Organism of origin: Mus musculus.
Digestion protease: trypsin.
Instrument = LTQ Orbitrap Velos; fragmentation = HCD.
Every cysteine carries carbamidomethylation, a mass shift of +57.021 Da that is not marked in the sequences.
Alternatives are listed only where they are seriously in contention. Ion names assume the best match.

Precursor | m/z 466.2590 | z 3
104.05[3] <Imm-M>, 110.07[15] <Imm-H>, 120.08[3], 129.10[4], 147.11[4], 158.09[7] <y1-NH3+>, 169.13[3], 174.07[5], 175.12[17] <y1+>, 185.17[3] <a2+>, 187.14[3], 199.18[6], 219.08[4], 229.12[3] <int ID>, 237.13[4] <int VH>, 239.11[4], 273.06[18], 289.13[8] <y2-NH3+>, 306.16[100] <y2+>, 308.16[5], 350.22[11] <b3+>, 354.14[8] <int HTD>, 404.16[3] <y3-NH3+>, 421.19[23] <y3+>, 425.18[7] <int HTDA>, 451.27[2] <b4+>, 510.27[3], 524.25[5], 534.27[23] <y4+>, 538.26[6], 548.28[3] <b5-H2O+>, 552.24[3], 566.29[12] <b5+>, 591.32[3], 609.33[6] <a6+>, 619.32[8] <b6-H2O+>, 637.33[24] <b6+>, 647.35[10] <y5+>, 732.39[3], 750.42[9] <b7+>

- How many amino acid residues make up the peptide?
  It has 12 residues.

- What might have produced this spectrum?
  IVHTDALIIDMR
Estimated confidence: 99%
Lower-ranked matches: none

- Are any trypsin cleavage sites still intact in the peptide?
  Missed sites: 0.